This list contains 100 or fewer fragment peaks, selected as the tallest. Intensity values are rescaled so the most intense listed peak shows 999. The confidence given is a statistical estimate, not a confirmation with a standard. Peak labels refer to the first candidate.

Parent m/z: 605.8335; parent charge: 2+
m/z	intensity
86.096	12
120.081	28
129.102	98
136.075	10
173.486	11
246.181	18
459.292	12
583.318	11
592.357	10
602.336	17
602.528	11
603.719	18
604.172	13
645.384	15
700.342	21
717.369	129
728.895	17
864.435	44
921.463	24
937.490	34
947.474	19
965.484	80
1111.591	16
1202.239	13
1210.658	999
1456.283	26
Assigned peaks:
246.181	y2
602.336	b5
717.369	b6
864.435	b7
965.484	b8
700.342	b6-NH3
947.474	b8-H2O
937.490	a8
1210.658	parent
120.081	immonium F
Candidates, best first:
1. RQVAFDFTKV [0.90]
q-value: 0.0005; Species: Homo sapiens; Precursor neutral mass: 1209.652 Da; Residues the ladder does not order: R1-F5, K9-V10

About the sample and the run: Organism: Homo sapiens. Experimental condition: run type: fraction series; strain: SK-N-MC expressing HLA-A*02:01; material: cells; health: Ewing sarcoma; treatment: untreated; extract: HLA class I peptides (bb7.2 immunoprecipitation); fraction: 2. Was there a digestion step? No, the peptides were measured without protease treatment. Instrument of acquisition: Orbitrap Fusion.